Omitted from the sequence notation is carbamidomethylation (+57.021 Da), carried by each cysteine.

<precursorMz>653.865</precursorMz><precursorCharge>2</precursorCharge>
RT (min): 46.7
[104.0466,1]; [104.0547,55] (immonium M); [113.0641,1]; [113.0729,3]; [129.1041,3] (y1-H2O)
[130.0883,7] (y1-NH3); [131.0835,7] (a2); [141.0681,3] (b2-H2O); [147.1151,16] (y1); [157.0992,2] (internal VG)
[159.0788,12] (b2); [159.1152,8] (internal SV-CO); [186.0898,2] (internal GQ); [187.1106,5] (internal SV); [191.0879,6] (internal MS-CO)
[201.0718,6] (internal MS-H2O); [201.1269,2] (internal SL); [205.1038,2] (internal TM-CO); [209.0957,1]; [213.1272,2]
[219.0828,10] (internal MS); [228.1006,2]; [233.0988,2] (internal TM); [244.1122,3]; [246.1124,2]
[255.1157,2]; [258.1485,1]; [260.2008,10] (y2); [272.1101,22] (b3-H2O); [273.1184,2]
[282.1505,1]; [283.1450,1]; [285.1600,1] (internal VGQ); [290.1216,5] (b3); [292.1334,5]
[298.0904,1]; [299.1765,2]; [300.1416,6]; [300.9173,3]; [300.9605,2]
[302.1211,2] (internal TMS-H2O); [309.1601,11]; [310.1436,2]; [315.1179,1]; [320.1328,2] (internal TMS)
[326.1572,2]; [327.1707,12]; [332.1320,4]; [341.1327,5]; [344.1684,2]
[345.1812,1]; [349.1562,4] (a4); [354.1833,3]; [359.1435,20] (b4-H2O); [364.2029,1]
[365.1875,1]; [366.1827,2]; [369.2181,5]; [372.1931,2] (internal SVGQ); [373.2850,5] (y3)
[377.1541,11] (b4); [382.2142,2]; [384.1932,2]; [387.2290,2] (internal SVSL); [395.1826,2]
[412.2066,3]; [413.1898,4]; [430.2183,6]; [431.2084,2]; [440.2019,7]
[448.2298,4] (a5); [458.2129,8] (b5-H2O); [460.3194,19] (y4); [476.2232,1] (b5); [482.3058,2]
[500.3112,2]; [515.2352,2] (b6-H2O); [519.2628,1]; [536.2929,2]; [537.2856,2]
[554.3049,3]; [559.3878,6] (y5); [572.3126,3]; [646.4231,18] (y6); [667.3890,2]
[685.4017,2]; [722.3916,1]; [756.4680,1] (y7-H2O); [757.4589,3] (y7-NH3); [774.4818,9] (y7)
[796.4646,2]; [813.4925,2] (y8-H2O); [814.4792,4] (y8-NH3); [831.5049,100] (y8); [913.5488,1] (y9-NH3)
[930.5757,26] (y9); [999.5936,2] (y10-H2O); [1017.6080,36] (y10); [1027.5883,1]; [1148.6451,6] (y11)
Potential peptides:
* GTMSVGQSVSLIK (very high)
Modified residues: none; Calculated monoisotopic mass: 1305.6962 Da; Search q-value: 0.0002; Taxon: Brochothrix thermosphacta; Order not fixed by the main ion series: G1-T2

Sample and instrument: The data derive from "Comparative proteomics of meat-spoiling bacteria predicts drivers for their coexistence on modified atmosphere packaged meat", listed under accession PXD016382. Digest: trypsin. Note that the data were acquired on Q Exactive HF-X with HCD fragmentation.